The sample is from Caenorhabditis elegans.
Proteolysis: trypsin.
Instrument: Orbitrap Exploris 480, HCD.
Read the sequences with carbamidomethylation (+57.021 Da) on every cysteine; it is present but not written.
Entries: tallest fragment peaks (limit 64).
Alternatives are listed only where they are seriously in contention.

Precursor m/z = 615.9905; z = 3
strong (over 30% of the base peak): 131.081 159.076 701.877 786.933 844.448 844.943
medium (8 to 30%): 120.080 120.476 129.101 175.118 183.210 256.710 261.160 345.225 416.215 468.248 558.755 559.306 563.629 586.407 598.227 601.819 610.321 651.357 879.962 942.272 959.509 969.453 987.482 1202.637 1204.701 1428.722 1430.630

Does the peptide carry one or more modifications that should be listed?
None.

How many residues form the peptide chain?
Residue count: 17.

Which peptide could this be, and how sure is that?
SADGLTVDKEEDKLGIR
Conf.: 0.99

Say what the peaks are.
m/z 131.081: a2
m/z 159.076: b2
m/z 175.118: y1
m/z 345.225: y3
m/z 586.407: y5
m/z 601.819: y10^2+
m/z 610.321: precursor-17^3+
m/z 651.357: y11^2+
m/z 701.877: y12^2+
m/z 786.933: y14^2+
m/z 844.448: y15^2+
m/z 844.943: y15^2+ 13C
m/z 879.962: y16^2+
m/z 959.509: y8
m/z 1202.637: y10

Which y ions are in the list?
y1, y3, y5, y8, y10, y11, y12, y14, y15 and y16.

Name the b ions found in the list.
b2.